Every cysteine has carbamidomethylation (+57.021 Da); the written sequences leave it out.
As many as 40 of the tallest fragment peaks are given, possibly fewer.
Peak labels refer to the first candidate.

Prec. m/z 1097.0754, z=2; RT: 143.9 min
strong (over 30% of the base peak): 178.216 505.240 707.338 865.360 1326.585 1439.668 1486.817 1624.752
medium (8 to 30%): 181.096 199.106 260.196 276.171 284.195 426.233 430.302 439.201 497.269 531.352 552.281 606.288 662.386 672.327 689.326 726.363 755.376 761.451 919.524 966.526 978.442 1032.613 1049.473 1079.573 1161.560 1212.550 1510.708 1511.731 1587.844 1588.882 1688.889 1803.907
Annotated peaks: 260.196 = y2, 430.302 = y4, 531.352 = y5, 662.386 = y6, 761.451 = y7, 919.524 = y9, 1032.613 = y10, 1486.817 = y14, 1587.844 = y15, 1688.889 = y16, 1803.907 = y17, 966.526 = y18²⁺, 505.240 = b5, 606.288 = b6, 707.338 = b7, 1161.560 = b11, 689.326 = b7-H2O, 672.327 = b13-H2O²⁺, 181.096 = internal TP-H2O, 199.106 = internal TP, 276.171 = internal FK, 284.195 = internal AVL
Top hit: GGFKDTTPDELLSAVMTAVLK - very strong, 99%
Precursor mass error: -1.7 ppm
Intensity explained: 53%
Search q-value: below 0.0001
Protein's organism: Homo sapiens
Neutral mass: 2192.136 Da

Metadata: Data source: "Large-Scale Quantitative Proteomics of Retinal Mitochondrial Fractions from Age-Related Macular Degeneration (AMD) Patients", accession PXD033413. The sample analysed here came from Homo sapiens. Experimental condition: material: retinal pigment epithelium, organelle-enriched fraction; clinical group: early AMD (Minnesota Grading System stage 2). Digested with trypsin. Acquired on Orbitrap Fusion Lumos.